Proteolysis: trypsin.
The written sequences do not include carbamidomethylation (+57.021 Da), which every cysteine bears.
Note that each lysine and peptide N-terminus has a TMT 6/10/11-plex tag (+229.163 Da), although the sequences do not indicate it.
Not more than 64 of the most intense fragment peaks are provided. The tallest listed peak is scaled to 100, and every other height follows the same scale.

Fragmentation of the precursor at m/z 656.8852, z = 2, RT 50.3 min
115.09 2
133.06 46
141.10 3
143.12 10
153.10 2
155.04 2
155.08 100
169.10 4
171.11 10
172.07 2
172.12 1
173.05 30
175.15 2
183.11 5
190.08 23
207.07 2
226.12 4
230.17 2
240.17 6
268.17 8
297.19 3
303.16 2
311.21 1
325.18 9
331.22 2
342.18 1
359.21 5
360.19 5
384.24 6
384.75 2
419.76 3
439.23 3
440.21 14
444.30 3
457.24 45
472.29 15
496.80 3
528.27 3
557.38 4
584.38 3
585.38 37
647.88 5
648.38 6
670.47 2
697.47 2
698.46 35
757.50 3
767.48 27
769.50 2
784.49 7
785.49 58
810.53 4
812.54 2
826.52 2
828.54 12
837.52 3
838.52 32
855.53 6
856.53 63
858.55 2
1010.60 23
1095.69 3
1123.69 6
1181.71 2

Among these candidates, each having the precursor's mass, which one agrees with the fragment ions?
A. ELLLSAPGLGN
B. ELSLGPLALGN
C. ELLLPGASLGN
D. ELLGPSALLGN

A; ELLLSAPGLGN.

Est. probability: 0.99
Fragment matches: 155.08 PG internal, 856.53 b6, 785.49 b5, 133.06 y1, 457.24 y5, 585.38 b3, 698.46 b4, 838.52 b6-18, 173.05 y2-17, 767.48 b5-18, 190.08 y2, 1010.60 b8, 472.29 b2, 440.21 y5-17, 828.54 a6, 143.12 GL-28 internal, 171.11 GL internal, 325.18 PGLG internal, 268.17 PGL internal, 1123.69 b9, 648.38 precursor-17^2, 647.88 precursor-18^2, 360.19 y4, 359.21 b1, 226.12 APG internal, 169.10 AP internal, 557.38 a3, 141.10 AP-28 internal, 444.30 a2, 757.50 a5, 528.27 y6, 1095.69 a9, 670.47 a4, 230.17 cleaved tag, 331.22 a1, 303.16 y3, 342.18 y4-18